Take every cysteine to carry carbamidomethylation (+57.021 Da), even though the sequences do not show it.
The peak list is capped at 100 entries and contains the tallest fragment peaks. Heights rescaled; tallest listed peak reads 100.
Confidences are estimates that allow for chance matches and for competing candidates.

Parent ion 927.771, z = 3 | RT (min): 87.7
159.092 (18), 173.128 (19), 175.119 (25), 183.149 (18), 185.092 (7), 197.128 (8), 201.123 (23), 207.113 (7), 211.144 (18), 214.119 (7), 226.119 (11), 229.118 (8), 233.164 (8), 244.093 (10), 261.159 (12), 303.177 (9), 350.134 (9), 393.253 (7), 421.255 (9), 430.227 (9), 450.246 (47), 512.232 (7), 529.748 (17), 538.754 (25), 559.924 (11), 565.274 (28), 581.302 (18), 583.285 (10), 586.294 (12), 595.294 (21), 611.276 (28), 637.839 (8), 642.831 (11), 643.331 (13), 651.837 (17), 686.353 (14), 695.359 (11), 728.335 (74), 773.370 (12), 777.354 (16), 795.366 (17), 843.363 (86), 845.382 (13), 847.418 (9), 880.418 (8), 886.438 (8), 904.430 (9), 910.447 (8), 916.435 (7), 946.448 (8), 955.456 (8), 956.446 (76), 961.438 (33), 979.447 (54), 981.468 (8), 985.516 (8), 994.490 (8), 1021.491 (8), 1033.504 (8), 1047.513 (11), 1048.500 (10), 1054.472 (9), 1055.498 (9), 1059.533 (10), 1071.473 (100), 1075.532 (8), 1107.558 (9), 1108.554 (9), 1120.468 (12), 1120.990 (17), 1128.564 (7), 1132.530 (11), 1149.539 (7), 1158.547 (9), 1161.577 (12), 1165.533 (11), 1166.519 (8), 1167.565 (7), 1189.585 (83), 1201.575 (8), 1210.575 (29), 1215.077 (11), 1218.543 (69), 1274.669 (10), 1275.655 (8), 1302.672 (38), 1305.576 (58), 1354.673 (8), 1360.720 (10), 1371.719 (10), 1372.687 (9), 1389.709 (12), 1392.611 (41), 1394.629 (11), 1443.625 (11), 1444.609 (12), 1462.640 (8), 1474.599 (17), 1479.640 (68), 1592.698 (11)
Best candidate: GSVTEHPSPSPLLSSSFDLDYDFQR (near certain)
Modified residues: none | Molecular formula: C123H181N31O43 | Monoisotopic mass: 2780.2930 Da | Bonds covered: 17 of 24 | Source protein: Heterogeneous nuclear ribonucleoproteins C1/C2 (HNRNPC, P07910)
Ions assigned: 173.128 -> VT-CO internal | 175.119 -> y1+ | 183.149 -> PL-CO internal | 185.092 -> PS internal | 201.123 -> VT internal | 211.144 -> PL internal | 226.119 -> b3-H2O+ | 229.118 -> DL internal | 303.177 -> y2+ | 350.134 -> SFD internal | 450.246 -> y3+ | 529.748 -> b11-H2O++ | 538.754 -> b11++ | 565.274 -> y4+ | 583.285 -> a6+ | 586.294 -> b12-H2O++ | 595.294 -> b12++ | 611.276 -> b6+ | 642.831 -> b13-H2O++ | 643.331 -> b13-H2O++ 13C | 651.837 -> b13++ | 686.353 -> b14-H2O++ | 695.359 -> b14++ | 728.335 -> y5+ | 777.354 -> b8-H2O+ | 795.366 -> b8+ | 843.363 -> y6+ | 904.430 -> b18-H2O++ | 956.446 -> y7+ | 961.438 -> b10-H2O+ | 979.447 -> b10+ | 1071.473 -> y8+ | 1189.585 -> b12+ | 1218.543 -> y9+ | 1274.669 -> a13+ | 1302.672 -> b13+ | 1305.576 -> y10+ | 1389.709 -> b14+ | 1392.611 -> y11+ | 1479.640 -> y12+

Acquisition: The sample was prepared from Homo sapiens. The sample: strain: NB4; material: cells; medium: RPMI-1640; method: label-free nanoLC-MS/MS, Q Exactive, Top10 HCD. Spectra were acquired by HCD fragmentation.